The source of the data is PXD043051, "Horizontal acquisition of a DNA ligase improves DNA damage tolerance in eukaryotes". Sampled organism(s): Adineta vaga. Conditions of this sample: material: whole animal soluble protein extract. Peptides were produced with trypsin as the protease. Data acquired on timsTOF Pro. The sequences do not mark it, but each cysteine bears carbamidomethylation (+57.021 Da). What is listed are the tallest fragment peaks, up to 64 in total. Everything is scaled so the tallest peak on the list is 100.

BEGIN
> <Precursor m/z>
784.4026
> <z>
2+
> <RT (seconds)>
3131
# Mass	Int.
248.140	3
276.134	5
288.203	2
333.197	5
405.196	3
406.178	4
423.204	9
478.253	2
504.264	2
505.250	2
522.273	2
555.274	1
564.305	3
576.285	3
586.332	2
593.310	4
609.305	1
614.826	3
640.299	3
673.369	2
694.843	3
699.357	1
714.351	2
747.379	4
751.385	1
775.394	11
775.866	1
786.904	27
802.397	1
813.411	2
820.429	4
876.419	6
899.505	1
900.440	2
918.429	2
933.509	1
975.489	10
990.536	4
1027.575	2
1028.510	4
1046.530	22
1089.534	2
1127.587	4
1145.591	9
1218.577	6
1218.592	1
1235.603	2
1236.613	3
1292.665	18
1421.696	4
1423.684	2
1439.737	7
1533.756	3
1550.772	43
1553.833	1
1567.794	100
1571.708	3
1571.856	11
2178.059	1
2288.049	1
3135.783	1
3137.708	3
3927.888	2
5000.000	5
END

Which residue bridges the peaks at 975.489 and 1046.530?
Measured gap 71.041 versus residue mass 71.037: a match to alanine (A).

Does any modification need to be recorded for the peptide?
Negative.

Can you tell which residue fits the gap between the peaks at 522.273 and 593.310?
The spacing of 71.037 matches alanine (A), whose residue mass is 71.037.

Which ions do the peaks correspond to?
| m/z | ion |
|---|---|
| 248.140 | a2 |
| 276.134 | b2 |
| 333.197 | y2 |
| 405.196 | b3-H2O |
| 406.178 | b3-NH3 |
| 423.204 | b3 |
| 504.264 | b4-H2O |
| 505.250 | b4-NH3 |
| 522.273 | b4 |
| 564.305 | y9-H2O++ |
| 576.285 | b5-NH3 |
| 593.310 | b5 |
| 609.305 | b10-H2O++ |
| 747.379 | y5 |
| 775.394 | p-H2O++ |
| 876.419 | y6 |
| 975.489 | y7 |
| 1028.510 | y8-H2O |
| 1046.530 | y8 |
| 1089.534 | b9-NH3 |
| 1127.587 | y9-H2O |
| 1145.591 | y9 |
| 1218.577 | b10-NH3 |
| 1235.603 | b10 |
| 1236.613 | b10 13C |
| 1292.665 | y10 |
| 1421.696 | b11 |
| 1439.737 | y11 |
| 1567.794 | p |

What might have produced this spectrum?
* QFFVAVEREEWK | 99%

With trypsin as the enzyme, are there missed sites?
After R8; 1 in total.

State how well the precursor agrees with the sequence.
That is an error of +4.8 ppm, since the calculated m/z is 784.3988.

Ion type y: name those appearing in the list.
y2, y5, y6, y7, y8, y9, y10 and y11.

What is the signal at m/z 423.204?
The peak at m/z 423.204 comes from b3, that is, the first 3 residues (QFF), charge 1+.